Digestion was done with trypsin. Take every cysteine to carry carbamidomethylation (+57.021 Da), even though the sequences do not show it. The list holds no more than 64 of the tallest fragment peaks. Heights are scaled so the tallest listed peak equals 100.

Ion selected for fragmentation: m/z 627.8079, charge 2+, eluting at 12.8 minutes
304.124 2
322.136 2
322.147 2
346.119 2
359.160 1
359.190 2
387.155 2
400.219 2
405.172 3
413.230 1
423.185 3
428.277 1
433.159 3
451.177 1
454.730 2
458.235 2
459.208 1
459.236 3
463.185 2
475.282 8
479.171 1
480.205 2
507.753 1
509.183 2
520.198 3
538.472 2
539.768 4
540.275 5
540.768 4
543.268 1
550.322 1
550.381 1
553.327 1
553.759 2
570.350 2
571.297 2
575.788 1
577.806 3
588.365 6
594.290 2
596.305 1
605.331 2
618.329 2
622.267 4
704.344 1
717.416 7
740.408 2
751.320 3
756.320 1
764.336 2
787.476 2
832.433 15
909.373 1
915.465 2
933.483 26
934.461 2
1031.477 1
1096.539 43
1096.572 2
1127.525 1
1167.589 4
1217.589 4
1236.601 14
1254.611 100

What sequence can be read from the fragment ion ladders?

Neutral precursor mass: 1253.601 Da, from m/z 627.8079 at charge 2+.

y-ion series, C-terminus onward, starting at 19.018 (water plus a proton):
y? 475.282: +456.264 = an unread stretch
y? 588.365: +113.083 = L/I
y? 717.416: +129.051 = E
y? 832.433: +115.017 = D
y? 933.483: +101.050 = T
y? 1096.539: +163.056 = Y
y? 1167.589: +71.050 = A
The last y ion falls 87.02 short of MH+, which corresponds to S

b series, N-terminal end first, starting from the mass of a proton (1.007):
b? 322.136: +321.129 = an unread stretch
b? 423.185: +101.049 = T
b? 909.373: +486.188 = an unread stretch
From the final b ion to the full peptide (MH+, water subtracted): 327.22 = an unread stretch

b 909.373 plus y 475.282 differs from the neutral mass plus two protons by 129.04 = E

Combined: SAYTDELE{327.22}. These steps give only the mass of each gap. L = Leu or Ile.

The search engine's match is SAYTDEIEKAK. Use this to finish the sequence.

327.22 = KAK (calculated 327.227)
Calculated mass 1253.614 Da; observed 1253.601 Da.

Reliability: 0.99
Peaks accounted for: y(4) (475.282); y(5) (588.365); y(6) (717.416); y(7) (832.433); y(8) (933.483); y(9) (1096.539); y(10) (1167.589); b(3) (322.136); b(4) (423.185); b(8) (909.373); y(5)-H2O (570.350); y(8)-H2O (915.465); y(8)-H2O^2+ (458.235); y(9)-H2O^2+ (539.768); b(3)-H2O (304.124); b(4)-H2O (405.172); b(5)-H2O (520.198); p (1254.611); internal TDE (346.119); internal AYTD (451.177); internal YTDE (509.183)